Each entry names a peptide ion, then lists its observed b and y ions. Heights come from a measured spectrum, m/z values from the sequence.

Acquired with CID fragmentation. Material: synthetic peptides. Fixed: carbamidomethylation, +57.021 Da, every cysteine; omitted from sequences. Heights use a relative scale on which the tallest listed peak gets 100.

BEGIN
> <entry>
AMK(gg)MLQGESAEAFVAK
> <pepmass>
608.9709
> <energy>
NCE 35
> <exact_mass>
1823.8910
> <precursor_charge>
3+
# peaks
203.085 : 10% <b2>
218.150 : 8% <y2>
223.115 : 2% <b3++>
232.647 : 2% <y4++>
268.166 : 2% <y5++>
288.635 : 3% <b4++>
317.218 : 12% <y3>
332.687 : 5% <y6++>
345.177 : 10% <b5++>
368.205 : 2% <y7++>
409.207 : 24% <b6++>
411.721 : 23% <y8++>
437.717 : 17% <b7++>
445.223 : 29% <b3>
464.287 : 54% <y4>
476.243 : 68% <y9++>
502.239 : 54% <b8++>
504.753 : 27% <y10++>
535.324 : 51% <y5>
545.755 : 58% <b9++>
568.783 : 35% <y11++>
576.263 : 36% <b4>
581.273 : 80% <b10++>
625.325 : 19% <y12++>
645.794 : 31% <b11++>
664.366 : 78% <y6>
681.313 : 49% <b12++>
689.347 : 39% <b5>
690.845 : 32% <y13++>
735.404 : 68% <y7>
754.847 : 14% <b13++>
804.381 : 34% <b14++>
811.914 : 100% <y14++>
817.406 : 44% <b6>
822.436 : 97% <y8>
839.900 : 16% <b15++>
874.427 : 9% <b7>
877.434 : 4% <y15++>
951.478 : 22% <y9>
1003.470 : 13% <b8>
1008.500 : 40% <y10>
1090.502 : 2% <b9>
1161.539 : 2% <b10>
END

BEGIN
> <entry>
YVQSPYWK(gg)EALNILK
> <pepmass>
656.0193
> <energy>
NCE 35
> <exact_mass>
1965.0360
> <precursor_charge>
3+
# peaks
260.197 : 3% <y2>
263.139 : 24% <b2>
373.281 : 2% <y3>
391.198 : 12% <b3>
478.230 : 5% <b4>
487.324 : 8% <y4>
521.816 : 19% <y8++>
575.282 : 5% <b5>
583.785 : 10% <b8++>
600.408 : 12% <y5>
614.856 : 14% <y9++>
648.306 : 1% <b9++>
671.445 : 13% <y6>
683.825 : 3% <b10++>
696.388 : 5% <y10++>
738.346 : 5% <b6>
740.367 : 2% <b11++>
744.914 : 28% <y11++>
788.430 : 63% <y12++>
797.388 : 3% <b12++>
800.488 : 20% <y7>
852.459 : 100% <y13++>
901.994 : 20% <y14++>
910.473 : 2% <b14++>
924.425 : 6% <b7>
1042.625 : 3% <y8>
END

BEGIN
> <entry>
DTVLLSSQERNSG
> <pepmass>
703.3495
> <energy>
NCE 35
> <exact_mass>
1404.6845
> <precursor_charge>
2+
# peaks
277.114 : 3% <y3>
316.150 : 8% <b3>
429.234 : 16% <b4>
433.215 : 13% <y4>
542.318 : 25% <b5>
545.778 : 5% <y10++>
562.258 : 21% <y5>
565.296 : 5% <b10++>
595.312 : 6% <y11++>
622.318 : 17% <b11++>
629.350 : 16% <b6>
645.836 : 6% <y12++>
665.833 : 100% <b12++>
690.317 : 7% <y6>
716.383 : 2% <b7>
777.349 : 17% <y7>
844.441 : 10% <b8>
864.381 : 45% <y8>
973.484 : 13% <b9>
977.465 : 19% <y9>
1090.549 : 7% <y10>
1129.585 : 17% <b10>
1243.628 : 3% <b11>
END

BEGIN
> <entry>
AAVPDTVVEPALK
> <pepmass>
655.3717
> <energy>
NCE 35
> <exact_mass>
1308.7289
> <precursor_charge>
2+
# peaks
242.150 : 4% <b3>
428.287 : 8% <y4>
428.761 : 2% <y8++>
534.800 : 100% <y10++>
555.277 : 2% <b6>
557.329 : 4% <y5>
584.335 : 12% <y11++>
753.414 : 2% <b8>
755.466 : 2% <y7>
856.514 : 2% <y8>
882.457 : 4% <b9>
1068.594 : 27% <y10>
END

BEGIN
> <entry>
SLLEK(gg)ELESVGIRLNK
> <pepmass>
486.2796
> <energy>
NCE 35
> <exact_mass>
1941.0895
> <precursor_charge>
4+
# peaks
201.123 : 5% <b2>
314.207 : 1% <b3>
350.727 : 1% <y6++>
376.896 : 2% <y10+++>
407.719 : 1% <b6++>
443.250 : 6% <b4>
464.261 : 2% <b7++>
500.623 : 4% <y12+++>
508.298 : 9% <y9++>
543.637 : 7% <y13+++>
564.840 : 8% <y10++>
581.332 : 100% <y14+++>
629.362 : 2% <y11++>
814.430 : 1% <b6>
END

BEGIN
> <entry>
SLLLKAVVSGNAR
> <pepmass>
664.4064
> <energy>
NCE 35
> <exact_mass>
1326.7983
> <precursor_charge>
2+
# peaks
201.123 : 10% <b2>
246.156 : 2% <y2>
314.207 : 29% <b3>
360.199 : 4% <y3>
387.217 : 2% <y8++>
412.784 : 4% <b8++>
417.220 : 18% <y4>
427.292 : 20% <b4>
451.264 : 12% <y9++>
484.811 : 5% <b10++>
504.252 : 39% <y5>
507.806 : 15% <y10++>
564.348 : 18% <y11++>
603.321 : 46% <y6>
620.890 : 5% <y12++>
626.424 : 25% <b6>
702.389 : 44% <y7>
725.492 : 23% <b7>
773.426 : 100% <y8>
824.560 : 22% <b8>
901.521 : 37% <y9>
911.592 : 10% <b9>
968.614 : 1% <b10>
1014.605 : 13% <y10>
1082.657 : 6% <b11>
1127.690 : 3% <y11>
1153.694 : 6% <b12>
END

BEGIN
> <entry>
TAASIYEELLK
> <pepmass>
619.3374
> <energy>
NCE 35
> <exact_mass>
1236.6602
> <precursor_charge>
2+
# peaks
244.129 : 10% <b3>
260.197 : 6% <y2>
331.161 : 7% <b4>
373.281 : 4% <y3>
444.245 : 14% <b5>
454.260 : 1% <y7++>
502.324 : 9% <y4>
533.295 : 16% <y9++>
568.814 : 1% <y10++>
607.309 : 5% <b6>
631.366 : 16% <y5>
736.351 : 2% <b7>
794.429 : 100% <y6>
865.394 : 2% <b8>
907.513 : 24% <y7>
978.478 : 5% <b9>
994.546 : 38% <y8>
1065.583 : 56% <y9>
1091.562 : 7% <b10>
END

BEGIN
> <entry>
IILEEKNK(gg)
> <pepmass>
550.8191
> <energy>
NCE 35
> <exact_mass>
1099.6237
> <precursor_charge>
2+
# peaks
227.175 : 34% <b2>
261.156 : 13% <y1>
340.259 : 12% <b3>
363.723 : 2% <b6++>
375.199 : 15% <y2>
381.193 : 3% <y5++>
420.745 : 7% <b7++>
437.735 : 65% <y6++>
469.302 : 14% <b4>
494.277 : 32% <y7++>
503.294 : 19% <y3>
598.345 : 9% <b5>
632.336 : 29% <y4>
726.440 : 6% <b6>
761.379 : 37% <y5>
840.483 : 17% <b7>
874.463 : 100% <y6>
987.547 : 3% <y7>
END

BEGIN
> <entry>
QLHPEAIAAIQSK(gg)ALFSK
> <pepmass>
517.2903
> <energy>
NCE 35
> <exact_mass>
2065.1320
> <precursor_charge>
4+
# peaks
234.145 : 8% <y2>
242.150 : 3% <b2>
283.171 : 3% <y5++>
298.840 : 2% <y7+++>
303.156 : 6% <b5++>
338.674 : 3% <b6++>
341.526 : 1% <y8+++>
379.209 : 11% <b3>
381.213 : 22% <y3>
395.216 : 4% <b7++>
402.900 : 3% <y10+++>
404.240 : 5% <y6++>
426.579 : 4% <y11+++>
430.735 : 5% <b8++>
447.756 : 16% <y7++>
464.273 : 4% <y12+++>
466.253 : 11% <b9++>
476.262 : 7% <b4>
487.952 : 6% <y13+++>
494.297 : 14% <y4>
501.276 : 12% <b13+++>
522.795 : 6% <b10++>
524.955 : 5% <b14+++>
562.649 : 1% <b15+++>
563.317 : 100% <y15+++>
565.334 : 24% <y5>
568.327 : 21% <y9++>
586.825 : 4% <b11++>
603.846 : 18% <y10++>
605.304 : 2% <b5>
609.004 : 11% <y16+++>
611.672 : 3% <b16+++>
630.341 : 6% <b12++>
639.364 : 57% <y11++>
640.683 : 9% <b17+++>
646.698 : 9% <y17+++>
676.341 : 6% <b6>
695.906 : 5% <y12++>
731.425 : 8% <y13++>
751.410 : 1% <b13++>
786.928 : 7% <b14++>
789.425 : 4% <b7>
807.472 : 6% <y6>
843.470 : 7% <b15++>
844.473 : 7% <y15++>
860.462 : 3% <b8>
894.504 : 16% <y7>
913.002 : 6% <y16++>
917.005 : 1% <b16++>
931.500 : 5% <b9>
1022.563 : 3% <y8>
1044.584 : 1% <b10>
END

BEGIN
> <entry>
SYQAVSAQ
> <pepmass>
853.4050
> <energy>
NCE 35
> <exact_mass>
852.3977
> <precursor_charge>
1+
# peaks
379.161 : 8% <b3>
404.214 : 8% <y4>
450.198 : 27% <b4>
475.251 : 8% <y5>
549.267 : 100% <b5>
603.310 : 13% <y6>
636.299 : 45% <b6>
707.336 : 95% <b7>
END

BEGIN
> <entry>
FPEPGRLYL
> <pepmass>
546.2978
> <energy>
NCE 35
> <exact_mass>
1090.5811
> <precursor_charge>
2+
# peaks
245.128 : 15% <b2>
295.165 : 3% <y2>
359.716 : 7% <y6++>
374.171 : 27% <b3>
399.219 : 1% <b7++>
408.249 : 1% <y3>
424.237 : 2% <y7++>
471.224 : 2% <b4>
472.764 : 68% <y8++>
480.751 : 15% <b8++>
528.245 : 3% <b5>
621.372 : 3% <y5>
684.346 : 2% <b6>
718.425 : 100% <y6>
797.430 : 3% <b7>
847.467 : 28% <y7>
944.520 : 4% <y8>
960.494 : 3% <b8>
END

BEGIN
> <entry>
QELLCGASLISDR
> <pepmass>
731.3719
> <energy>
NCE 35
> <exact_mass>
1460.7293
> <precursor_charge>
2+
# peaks
258.108 : 7% <b2>
371.193 : 10% <b3>
377.178 : 2% <y3>
484.277 : 7% <b4>
489.737 : 3% <y9++>
490.262 : 5% <y4>
546.279 : 5% <y10++>
602.821 : 6% <y11++>
603.346 : 7% <y5>
644.307 : 3% <b5>
667.343 : 10% <y12++>
690.378 : 5% <y6>
701.329 : 7% <b6>
761.415 : 1% <y7>
818.437 : 2% <y8>
859.398 : 1% <b8>
978.467 : 100% <y9>
1091.551 : 42% <y10>
1204.635 : 17% <y11>
1287.625 : 5% <b12>
1333.678 : 3% <y12>
END